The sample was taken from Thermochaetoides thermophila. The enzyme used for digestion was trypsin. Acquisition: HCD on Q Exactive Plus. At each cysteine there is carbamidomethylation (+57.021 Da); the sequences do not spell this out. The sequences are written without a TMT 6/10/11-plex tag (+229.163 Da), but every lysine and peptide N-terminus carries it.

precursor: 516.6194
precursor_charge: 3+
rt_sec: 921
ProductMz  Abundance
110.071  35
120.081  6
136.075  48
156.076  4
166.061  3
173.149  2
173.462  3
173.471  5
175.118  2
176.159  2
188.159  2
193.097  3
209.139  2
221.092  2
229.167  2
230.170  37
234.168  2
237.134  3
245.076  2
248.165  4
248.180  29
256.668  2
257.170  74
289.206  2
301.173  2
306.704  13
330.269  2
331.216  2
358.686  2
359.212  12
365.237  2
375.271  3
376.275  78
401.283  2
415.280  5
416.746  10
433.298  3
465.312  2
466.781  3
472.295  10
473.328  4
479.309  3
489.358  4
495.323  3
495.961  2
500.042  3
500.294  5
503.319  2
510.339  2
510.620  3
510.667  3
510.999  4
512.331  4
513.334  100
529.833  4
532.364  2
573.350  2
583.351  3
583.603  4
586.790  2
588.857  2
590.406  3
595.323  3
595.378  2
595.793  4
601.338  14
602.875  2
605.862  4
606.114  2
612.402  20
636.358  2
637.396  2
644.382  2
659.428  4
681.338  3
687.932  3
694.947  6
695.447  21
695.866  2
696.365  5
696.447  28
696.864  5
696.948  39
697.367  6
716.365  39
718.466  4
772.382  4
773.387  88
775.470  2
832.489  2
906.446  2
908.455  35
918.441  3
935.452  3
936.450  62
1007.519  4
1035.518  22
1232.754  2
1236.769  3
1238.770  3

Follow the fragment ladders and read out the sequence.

The precursor sits at m/z 516.6194 with charge 3+, so the neutral mass is 1546.836 Da.

y ladder, starting at 19.018 for water plus a proton, read from the C-terminus:
y1 376.275: +357.257 = K(+229.16)
y2 513.334: +137.059 = H
y3 612.402: +99.068 = V
y4 775.470: +163.068 = Y
y5 832.489: +57.019 = G
From the final y ion to the full peptide (MH+): 715.35 = a gap of unknown composition

b ladder (N-terminus first), start = proton (1.007):
b1 359.212: +358.205 = E with the terminal +229.16
b2 472.295: +113.083 = L/I
b3 601.338: +129.043 = E
b4 716.365: +115.027 = D
b5 773.387: +57.022 = G
b6 936.450: +163.063 = Y
b7 1035.518: +99.068 = V
MH+ minus water minus the last b ion: 494.32 = a mass that would fit H + K(+229.16)

The spectrum is assigned to ELEDGYVHK, calculated mass 1546.840 Da. The masses do not tell L from I, so that choice is not read from the ladders.

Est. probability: 99%
Explained peaks: y1 (376.275), y2 (513.334), y2^2+ (257.170), y3 (612.402), y3^2+ (306.704), y4 (775.470), y5 (832.489), y5^2+ (416.746), y8^2+ (595.323), b1 (359.212), b2 (472.295), b3 (601.338), b4 (716.365), b5 (773.387), b6 (936.450), b7 (1035.518), b8^2+ (586.790), y2-18 (495.323), y3-17 (595.378), b6-18 (918.441), a1 (331.216), a6 (908.455), a7 (1007.519), precursor-18^3+ (510.620), int(GY-28) (193.097), int(VH-28) (209.139), int(GY) (221.092), int(VH) (237.134), int(ED) (245.076), imm(H) (110.071), imm(Y) (136.075), tag ion (230.170)